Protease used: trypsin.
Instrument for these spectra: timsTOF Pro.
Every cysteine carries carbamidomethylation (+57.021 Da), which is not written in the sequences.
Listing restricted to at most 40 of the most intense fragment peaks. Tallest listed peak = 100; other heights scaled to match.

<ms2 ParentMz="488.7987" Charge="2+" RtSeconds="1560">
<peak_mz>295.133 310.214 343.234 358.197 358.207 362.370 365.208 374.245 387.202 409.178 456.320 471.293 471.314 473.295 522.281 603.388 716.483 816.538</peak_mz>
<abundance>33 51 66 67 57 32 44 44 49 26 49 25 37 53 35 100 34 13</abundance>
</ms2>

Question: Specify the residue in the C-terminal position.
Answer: That is lysine (K).

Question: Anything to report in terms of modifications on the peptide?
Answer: Nope.

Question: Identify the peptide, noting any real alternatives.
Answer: YPLFIPVK - firm

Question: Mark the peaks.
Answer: 603.388 -> y5, 343.234 -> y3, 310.214 -> internal IPV, 456.320 -> y4, 374.245 -> internal LFI, 716.483 -> y6, 471.293 -> internal PLFI

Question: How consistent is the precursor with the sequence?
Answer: By calculation the m/z is 488.7969, which means an error of +3.6 ppm.

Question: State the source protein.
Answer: M1-family alanyl aminopeptidase, putative (PBANKA_1410300, A0A509ATR4), residues 660 to 667.

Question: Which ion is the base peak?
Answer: The annotation at m/z 603.388 is y5, which stands for the last 5 residues (FIPVK), charge 1+.

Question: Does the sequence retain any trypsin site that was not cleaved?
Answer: No missed cleavages.